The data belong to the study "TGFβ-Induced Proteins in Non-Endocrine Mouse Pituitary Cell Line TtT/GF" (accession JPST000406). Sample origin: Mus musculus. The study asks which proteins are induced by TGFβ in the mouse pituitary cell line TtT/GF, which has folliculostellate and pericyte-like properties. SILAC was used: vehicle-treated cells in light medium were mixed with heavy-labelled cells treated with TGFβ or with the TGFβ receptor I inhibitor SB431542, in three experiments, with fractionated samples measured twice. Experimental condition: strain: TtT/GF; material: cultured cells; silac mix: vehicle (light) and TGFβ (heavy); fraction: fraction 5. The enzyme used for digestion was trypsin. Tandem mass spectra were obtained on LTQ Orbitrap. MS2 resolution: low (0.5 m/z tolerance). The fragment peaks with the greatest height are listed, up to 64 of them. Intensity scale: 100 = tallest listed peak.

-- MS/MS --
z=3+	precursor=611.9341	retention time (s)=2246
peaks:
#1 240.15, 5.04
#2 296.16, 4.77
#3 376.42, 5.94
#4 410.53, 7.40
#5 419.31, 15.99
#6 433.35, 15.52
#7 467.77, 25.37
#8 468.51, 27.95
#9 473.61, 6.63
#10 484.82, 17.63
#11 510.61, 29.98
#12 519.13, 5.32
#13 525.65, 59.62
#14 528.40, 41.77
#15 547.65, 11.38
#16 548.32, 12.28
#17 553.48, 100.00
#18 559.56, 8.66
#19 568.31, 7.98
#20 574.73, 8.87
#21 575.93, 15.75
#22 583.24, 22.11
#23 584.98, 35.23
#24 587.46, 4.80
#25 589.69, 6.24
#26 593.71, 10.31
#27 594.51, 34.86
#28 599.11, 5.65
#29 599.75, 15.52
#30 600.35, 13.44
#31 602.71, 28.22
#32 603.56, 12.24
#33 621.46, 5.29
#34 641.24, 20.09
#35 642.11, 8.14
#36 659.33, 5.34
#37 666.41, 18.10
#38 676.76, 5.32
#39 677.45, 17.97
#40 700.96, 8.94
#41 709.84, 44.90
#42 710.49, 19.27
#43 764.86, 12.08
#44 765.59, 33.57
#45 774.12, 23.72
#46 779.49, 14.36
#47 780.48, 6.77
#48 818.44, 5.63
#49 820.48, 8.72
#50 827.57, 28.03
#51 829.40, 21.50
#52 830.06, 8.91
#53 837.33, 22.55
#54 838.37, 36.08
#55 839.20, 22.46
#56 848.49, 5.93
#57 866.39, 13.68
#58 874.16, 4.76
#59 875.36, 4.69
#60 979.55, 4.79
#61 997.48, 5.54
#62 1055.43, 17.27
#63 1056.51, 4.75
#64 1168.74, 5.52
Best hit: SAEQHLISMC(+57.02)EDHDR(+6.02)
Posterior probability: 99%
Formula: C66[13C]6H114N24O28S2; Precursor mass error: -3.9 ppm; Cleavages seen: 14 of 14; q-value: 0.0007; Protein: Bifunctional UDP-N-acetylglucosamine 2-epimerase/N-acetylmannosamine kinase (Gne, Q91WG8); Residues: 163-177; Taxon: Mus musculus; Neutral mass: 1832.780 Da
Peak annotations:
| m/z | ion |
|---|---|
| 296.16 | y2 |
| 419.31 | y6²⁺ |
| 433.35 | y3 |
| 484.82 | y7²⁺ |
| 528.40 | y8²⁺ |
| 548.32 | y4 |
| 553.48 | b5 |
| 559.56 | y13³⁺ |
| 575.93 | y9-H2O²⁺ |
| 583.24 | y14³⁺ |
| 584.98 | y9²⁺ |
| 641.24 | y10²⁺ |
| 659.33 | y5-H2O |
| 666.41 | b6 |
| 677.45 | y5 |
| 709.84 | y11²⁺ |
| 774.12 | y12²⁺ |
| 779.49 | b7 |
| 780.48 | b7 isotope |
| 818.44 | b14-H2O²⁺ |
| 827.57 | b14²⁺ |
| 837.33 | y6 |
| 838.37 | y13²⁺ |
| 848.49 | b8-H2O |
| 866.39 | b8 |
| 874.16 | y14²⁺ |
| 979.55 | b9-H2O |
| 997.48 | b9 |
| 1055.43 | y8 |
| 1056.51 | y8 isotope |
| 1168.74 | y9 |